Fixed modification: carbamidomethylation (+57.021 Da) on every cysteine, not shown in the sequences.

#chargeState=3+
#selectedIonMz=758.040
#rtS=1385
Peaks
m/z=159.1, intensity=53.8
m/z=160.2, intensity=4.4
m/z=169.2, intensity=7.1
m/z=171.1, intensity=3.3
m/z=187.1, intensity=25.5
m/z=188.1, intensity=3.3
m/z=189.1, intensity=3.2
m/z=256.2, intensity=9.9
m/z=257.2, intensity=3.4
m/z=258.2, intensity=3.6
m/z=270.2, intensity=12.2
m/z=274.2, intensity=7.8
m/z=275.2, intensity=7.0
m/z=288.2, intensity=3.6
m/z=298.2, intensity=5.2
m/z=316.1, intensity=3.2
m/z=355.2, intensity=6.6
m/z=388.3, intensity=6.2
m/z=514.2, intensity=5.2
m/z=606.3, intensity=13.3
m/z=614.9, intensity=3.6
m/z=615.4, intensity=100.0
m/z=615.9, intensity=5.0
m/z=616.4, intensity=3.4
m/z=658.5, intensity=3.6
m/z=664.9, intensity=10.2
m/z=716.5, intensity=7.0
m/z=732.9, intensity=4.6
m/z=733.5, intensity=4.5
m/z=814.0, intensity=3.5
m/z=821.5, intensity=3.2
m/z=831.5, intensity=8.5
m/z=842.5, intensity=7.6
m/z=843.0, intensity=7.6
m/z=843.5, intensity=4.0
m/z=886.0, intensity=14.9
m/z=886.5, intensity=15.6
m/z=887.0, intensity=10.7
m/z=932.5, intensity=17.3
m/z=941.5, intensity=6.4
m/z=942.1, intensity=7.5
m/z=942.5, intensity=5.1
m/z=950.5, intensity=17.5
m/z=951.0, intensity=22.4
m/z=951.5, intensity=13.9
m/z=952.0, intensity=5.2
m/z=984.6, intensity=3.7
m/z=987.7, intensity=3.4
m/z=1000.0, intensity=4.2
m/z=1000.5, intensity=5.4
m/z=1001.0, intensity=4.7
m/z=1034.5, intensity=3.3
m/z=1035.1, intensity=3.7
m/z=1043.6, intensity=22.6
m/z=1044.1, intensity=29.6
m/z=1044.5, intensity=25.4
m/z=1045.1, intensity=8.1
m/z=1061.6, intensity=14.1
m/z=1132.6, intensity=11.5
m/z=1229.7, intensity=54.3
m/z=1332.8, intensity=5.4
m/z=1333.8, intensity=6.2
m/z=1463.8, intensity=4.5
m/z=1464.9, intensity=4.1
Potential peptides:
- SVSVESGYMTDETKEQILQK - 99%
Modifications: none
Elemental formula: C96H158N24O37S
Share of listed intensity explained: 32%
Bond coverage: 9 of 19
Protein: Large ribosomal subunit protein uL10 (rpl10, A9A578)
Protein's organism: Nitrosopumilus maritimus
Neutral mass: 2271.098 Da
Matched peaks: 388.3 (y3); 987.7 (y8); 1332.8 (y11); 1463.8 (y12); 842.5 (y14++); 886.0 (y15++); 950.5 (y16++); 1043.6 (y18++); 187.1 (b2); 274.2 (b3); 258.2 (y2-NH3); 941.5 (y16-H2O++); 1034.5 (y18-H2O++); 169.2 (b2-H2O); 256.2 (b3-H2O); 355.2 (b4-H2O); 159.1 (a2); 886.5 (y7 or b16++); 1464.9 (y12 iso1)

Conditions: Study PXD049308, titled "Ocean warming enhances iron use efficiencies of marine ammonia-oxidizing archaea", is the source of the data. Source organism: Nitrosopumilus maritimus SCM1. Recorded for this sample: strain: SCM1; material: whole cells; medium: trace metal clean medium with 1 mM ammonia. For digestion, trypsin was used. The mass spectrometer was Orbitrap Fusion. The fragment scans are low resolution (about ±0.5 m/z).